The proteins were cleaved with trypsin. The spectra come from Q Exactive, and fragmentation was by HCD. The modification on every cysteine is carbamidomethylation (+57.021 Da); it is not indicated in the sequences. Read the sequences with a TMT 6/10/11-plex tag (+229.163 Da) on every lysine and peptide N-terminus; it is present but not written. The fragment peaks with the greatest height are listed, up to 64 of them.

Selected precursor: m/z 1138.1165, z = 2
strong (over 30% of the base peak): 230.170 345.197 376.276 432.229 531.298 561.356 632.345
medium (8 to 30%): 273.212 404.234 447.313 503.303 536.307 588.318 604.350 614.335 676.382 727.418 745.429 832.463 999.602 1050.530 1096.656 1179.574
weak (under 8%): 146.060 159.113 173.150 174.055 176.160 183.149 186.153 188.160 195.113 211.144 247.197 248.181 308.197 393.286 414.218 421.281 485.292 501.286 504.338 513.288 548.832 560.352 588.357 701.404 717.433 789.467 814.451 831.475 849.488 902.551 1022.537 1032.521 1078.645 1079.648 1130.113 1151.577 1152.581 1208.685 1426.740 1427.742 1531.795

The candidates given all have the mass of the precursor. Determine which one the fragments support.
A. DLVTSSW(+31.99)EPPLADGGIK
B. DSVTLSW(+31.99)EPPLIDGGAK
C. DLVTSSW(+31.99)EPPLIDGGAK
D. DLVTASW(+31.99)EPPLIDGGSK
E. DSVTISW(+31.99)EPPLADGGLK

Answer: B

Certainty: 90%
Assignments:
561.356 → y4+
230.170 → intact tag
432.229 → b2+
632.345 → b4+
345.197 → b1+
531.298 → b3+
376.276 → y1+
1096.656 → y9+
503.303 → a3+
404.234 → a2+
614.335 → b4-H2O+
676.382 → y5+
745.429 → b5+
447.313 → y2+
1179.574 → b8+
832.463 → b6+
999.602 → y8+
604.350 → y10-H2O++
1050.530 → b7+
536.307 → int PPLID
727.418 → b5-H2O+
789.467 → y6+
504.338 → y3+
717.433 → a5+
513.288 → b3-H2O+
308.197 → int PPL
1032.521 → b7-H2O+
183.149 → int PL-CO
1152.581 → a8+ isotope
1151.577 → a8+
414.218 → b2-H2O+
814.451 → b6-H2O+
1022.537 → a7+
421.281 → int PPLI
1079.648 → y9-H2O+ isotope
211.144 → int PL
548.832 → y9++
1427.742 → y11-NH3+ isotope
902.551 → y7+
1078.645 → y9-H2O+
1426.740 → y11-NH3+
195.113 → int PP